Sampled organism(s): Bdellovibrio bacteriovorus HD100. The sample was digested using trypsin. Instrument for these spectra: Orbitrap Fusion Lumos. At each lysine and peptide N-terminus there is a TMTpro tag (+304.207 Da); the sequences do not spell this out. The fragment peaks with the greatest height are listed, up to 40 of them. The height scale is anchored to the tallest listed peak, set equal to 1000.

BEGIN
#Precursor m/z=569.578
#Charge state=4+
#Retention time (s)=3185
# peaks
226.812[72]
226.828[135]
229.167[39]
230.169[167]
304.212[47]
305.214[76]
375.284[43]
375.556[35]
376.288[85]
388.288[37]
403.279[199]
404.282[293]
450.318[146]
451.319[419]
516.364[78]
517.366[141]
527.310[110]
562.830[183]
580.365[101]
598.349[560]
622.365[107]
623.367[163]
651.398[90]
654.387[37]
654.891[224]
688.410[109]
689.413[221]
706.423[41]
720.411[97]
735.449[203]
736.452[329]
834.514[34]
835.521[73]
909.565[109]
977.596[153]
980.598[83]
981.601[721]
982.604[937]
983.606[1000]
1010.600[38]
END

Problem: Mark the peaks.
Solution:
305.214,cleaved tag
451.319,y(1)+
527.310,b(4)++
562.830,b(5)++
580.365,y(2)+
598.349,b(6)++
651.398,y(3)+
654.891,b(7)++
720.411,b(8)++
835.521,b(2)-NH3+

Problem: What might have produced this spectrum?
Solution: KDSNAAIMNAAEK (0.99)

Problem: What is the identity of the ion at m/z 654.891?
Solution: The m/z 654.891 peak is b(7)++, meaning the first 7 residues (KDSNAAI), charge 2+.

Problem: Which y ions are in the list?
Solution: y1, y2 and y3.

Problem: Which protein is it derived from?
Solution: ATP-dependent zinc metalloprotease FtsH 1 (ftsH1, Q6MLS7), residues 618 to 630.